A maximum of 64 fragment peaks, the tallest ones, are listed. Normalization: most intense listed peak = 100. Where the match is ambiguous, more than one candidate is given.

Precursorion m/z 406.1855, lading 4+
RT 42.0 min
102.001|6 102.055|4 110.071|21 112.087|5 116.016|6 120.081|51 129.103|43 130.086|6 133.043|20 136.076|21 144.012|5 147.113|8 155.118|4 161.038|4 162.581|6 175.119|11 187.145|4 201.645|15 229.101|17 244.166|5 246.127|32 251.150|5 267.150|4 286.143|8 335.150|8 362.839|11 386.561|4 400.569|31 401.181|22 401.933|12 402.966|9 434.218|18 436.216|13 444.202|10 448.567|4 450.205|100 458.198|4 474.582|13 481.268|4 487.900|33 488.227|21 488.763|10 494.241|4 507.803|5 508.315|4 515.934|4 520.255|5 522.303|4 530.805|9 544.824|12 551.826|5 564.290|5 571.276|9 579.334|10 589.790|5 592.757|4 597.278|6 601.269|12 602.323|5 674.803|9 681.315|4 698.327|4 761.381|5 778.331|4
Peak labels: y1 +R 175.119; y2 +C(cam) 335.150; y3 +V 434.218; y4 +H 571.276; y4 2+ 286.143; y8 3+ 362.839; y9 2+ +D 601.269; y9 3+ 401.181; y10 2+ +F 674.803; y10 3+ 450.205; y11 3+ +L 487.900; y9-NH3 2+ 592.757; a1 133.043; a2 246.127; H immonium 110.071; R-NH3 immonium 112.087; F immonium 120.081
Rank 1: C(cam)LFDRQC(cam)AHVC(cam)R
Probability: 0.99
Lower-ranked matches: none found
PTMs: carbamidomethylation on C1, carbamidomethylation on C7 and carbamidomethylation on C11
Chemical formula: C65H104N24O19S3
Monoisotopic mass: 1620.7072 Da
Precursor error: +3.5 ppm
Share of listed intensity explained: 49%
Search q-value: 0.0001
Neutral mass: 1620.713 Da

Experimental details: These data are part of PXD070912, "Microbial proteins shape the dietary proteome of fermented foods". Metaproteomic survey of 17 fermented foods, each analysed in triplicate, to measure how much microbial protein contributes to the food proteome. This subset holds three tempeh runs. Sample conditions: material: tempeh; extract: SDS lysate, S-Trap tryptic peptides. Cleaved with trypsin. Instrument: Orbitrap Exploris 480; fragmentation: HCD.